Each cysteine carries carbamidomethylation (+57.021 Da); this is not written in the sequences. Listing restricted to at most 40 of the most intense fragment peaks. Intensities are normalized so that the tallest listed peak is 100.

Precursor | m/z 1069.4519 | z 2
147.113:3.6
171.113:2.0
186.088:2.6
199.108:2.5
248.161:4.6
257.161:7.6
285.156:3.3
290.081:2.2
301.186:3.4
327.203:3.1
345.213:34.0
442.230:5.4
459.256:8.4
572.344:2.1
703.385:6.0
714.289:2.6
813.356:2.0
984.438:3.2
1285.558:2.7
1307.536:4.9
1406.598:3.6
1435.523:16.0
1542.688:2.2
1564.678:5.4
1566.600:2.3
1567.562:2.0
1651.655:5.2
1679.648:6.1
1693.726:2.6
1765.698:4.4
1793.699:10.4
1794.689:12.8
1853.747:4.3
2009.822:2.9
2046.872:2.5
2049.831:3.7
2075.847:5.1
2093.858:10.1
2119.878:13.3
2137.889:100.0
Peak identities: 147.113 is y1+, 171.113 is internal PT-CO, 186.088 is b3+, 199.108 is internal PT, 248.161 is y2+, 257.161 is a4+, 285.156 is b4+, 290.081 is internal CE, 327.203 is y3-H2O+, 345.213 is y3+, 442.230 is y4-NH3+, 459.256 is y4+, 572.344 is y5+, 703.385 is y6+, 714.289 is b8-H2O+, 813.356 is b9-H2O+, 984.438 is y9+, 1307.536 is y11+, 1406.598 is y12+, 1435.523 is b14+, 1564.678 is y14+, 1651.655 is a16+, 1679.648 is b16+, 1693.726 is y15+, 1765.698 is a17+, 1793.699 is b17+, 1794.689 is b17+ M+1, 1853.747 is y16+, 2009.822 is y18+, 2049.831 is y19-NH3+, 2137.889 is precursor+
Top candidate: AGGVCEGTVCYSGDMLNPTK, carrying a sodium ion in place of a proton (+21.982 Da) at an undetermined site, 90%

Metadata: Taxon: Sordaria macrospora. Enzyme: trypsin. Instrument = Q Exactive HF. Fragment m/z values are singly charged equivalents where a charge could be assigned, and as recorded otherwise.